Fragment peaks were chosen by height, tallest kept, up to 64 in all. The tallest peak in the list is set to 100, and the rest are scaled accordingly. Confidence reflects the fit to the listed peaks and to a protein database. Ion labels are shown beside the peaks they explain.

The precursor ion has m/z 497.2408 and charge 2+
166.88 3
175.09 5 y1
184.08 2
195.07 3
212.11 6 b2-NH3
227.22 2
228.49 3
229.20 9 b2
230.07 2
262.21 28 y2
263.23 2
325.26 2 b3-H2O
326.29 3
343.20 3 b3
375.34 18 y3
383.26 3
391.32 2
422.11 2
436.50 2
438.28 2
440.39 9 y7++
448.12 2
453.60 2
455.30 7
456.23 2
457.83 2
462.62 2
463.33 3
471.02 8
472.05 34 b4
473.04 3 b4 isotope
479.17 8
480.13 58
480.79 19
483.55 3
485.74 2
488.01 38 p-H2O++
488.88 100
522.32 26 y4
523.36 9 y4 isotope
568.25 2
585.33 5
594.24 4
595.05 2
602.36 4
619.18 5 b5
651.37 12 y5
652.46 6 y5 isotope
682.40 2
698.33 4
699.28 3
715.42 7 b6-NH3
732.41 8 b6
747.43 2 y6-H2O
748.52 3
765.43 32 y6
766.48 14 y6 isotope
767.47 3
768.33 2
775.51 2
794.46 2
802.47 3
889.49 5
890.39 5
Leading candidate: NNNEFISR (firm)
Share of listed intensity explained: 48%
Bond coverage: 7 of 7
Precursor neutral mass: 992.467 Da

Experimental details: Organisms in this study: Bathymodiolus thermophilus and Bathymodiolus azoricus. Conditions of this sample: material: gill tissue. Digested with trypsin. Fragment masses are of low resolution, good to about 0.5 m/z.